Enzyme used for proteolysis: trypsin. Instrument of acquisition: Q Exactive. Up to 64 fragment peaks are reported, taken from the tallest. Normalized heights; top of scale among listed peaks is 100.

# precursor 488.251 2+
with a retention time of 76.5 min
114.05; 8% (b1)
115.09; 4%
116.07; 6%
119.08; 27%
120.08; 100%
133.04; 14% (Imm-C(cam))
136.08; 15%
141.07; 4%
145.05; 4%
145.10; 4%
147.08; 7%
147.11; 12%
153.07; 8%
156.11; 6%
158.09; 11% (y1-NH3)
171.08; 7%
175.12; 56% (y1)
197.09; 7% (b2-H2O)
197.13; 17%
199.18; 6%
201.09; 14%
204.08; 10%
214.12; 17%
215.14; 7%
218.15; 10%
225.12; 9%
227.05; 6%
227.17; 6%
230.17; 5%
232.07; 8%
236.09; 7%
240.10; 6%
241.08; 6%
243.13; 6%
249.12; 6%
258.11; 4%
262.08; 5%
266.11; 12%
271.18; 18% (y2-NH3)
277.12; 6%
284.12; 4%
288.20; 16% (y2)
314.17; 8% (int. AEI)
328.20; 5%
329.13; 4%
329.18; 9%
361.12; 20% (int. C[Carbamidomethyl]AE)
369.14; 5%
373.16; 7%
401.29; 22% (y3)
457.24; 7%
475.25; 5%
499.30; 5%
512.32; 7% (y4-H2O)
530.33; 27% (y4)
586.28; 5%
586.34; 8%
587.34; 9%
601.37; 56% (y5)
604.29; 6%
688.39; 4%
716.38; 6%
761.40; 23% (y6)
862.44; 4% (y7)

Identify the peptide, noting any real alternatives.
[Acetyl]-ATC[Carbamidomethyl]AEILR, 99%

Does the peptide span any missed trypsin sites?
None were missed.

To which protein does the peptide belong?
ATP-binding cassette sub-family F member 3 (ABCF3, Q9NUQ8), residues 2 to 9.

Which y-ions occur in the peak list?
y1, y2, y3, y4, y5, y6 and y7.

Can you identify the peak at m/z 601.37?
Identity of m/z 601.37: y5 - the last 5 residues (AEILR), charge 1+.